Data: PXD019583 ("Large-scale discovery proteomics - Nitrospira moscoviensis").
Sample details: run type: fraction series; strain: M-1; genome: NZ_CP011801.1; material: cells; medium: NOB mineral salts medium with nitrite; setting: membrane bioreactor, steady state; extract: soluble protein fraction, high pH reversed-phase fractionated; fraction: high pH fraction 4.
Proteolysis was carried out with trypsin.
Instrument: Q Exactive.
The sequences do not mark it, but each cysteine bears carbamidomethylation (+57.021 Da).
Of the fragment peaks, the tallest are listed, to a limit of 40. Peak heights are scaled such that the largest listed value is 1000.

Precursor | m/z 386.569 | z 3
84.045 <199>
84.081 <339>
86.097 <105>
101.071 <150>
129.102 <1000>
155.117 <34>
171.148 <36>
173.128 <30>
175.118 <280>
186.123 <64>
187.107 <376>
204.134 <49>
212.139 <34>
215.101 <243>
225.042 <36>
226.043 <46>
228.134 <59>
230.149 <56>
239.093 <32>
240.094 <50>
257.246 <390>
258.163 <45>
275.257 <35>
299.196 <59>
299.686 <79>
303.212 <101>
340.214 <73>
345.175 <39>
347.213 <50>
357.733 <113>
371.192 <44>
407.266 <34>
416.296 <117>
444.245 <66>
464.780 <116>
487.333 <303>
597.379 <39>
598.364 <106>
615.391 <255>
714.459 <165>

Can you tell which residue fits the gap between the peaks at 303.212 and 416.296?
For a gap of 113.084, the match is leucine or isoleucine (L/I), with residue mass 113.084.

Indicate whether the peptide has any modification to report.
Nope.

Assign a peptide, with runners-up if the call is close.
TKDVVQALKR
Estimated confidence: 99%
Alternatives: -

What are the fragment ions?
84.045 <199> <immonium Q-NH3>
84.081 <339> <immonium K-NH3>
86.097 <105> <immonium L/I>
101.071 <150> <immonium Q>
129.102 <1000> <unknown>
155.117 <34> <unknown>
171.148 <36> <unknown>
173.128 <30> <unknown>
175.118 <280> <y1>
186.123 <64> <unknown>
187.107 <376> <unknown>
204.134 <49> <unknown>
212.139 <34> <b2-H2O>
215.101 <243> <unknown>
225.042 <36> <unknown>
226.043 <46> <unknown>
228.134 <59> <unknown>
230.149 <56> <b2>
239.093 <32> <unknown>
240.094 <50> <unknown>
257.246 <390> <unknown>
258.163 <45> <unknown>
275.257 <35> <unknown>
299.196 <59> <unknown>
299.686 <79> <y5-NH3^2>
303.212 <101> <y2>
340.214 <73> <unknown>
345.175 <39> <b3>
347.213 <50> <unknown>
357.733 <113> <y6^2>
371.192 <44> <unknown>
407.266 <34> <y7^2>
416.296 <117> <y3>
444.245 <66> <b4>
464.780 <116> <y8^2>
487.333 <303> <y4>
597.379 <39> <unknown>
598.364 <106> <y5-NH3>
615.391 <255> <y5>
714.459 <165> <y6>

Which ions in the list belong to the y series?
y1, y2, y3, y4, y5, y6, y7 and y8.

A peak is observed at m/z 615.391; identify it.
The ion observed at m/z 615.391 is y5. It represents the last 5 residues (QALKR), charge 1+.

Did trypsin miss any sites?
2 found, after K2 and K9.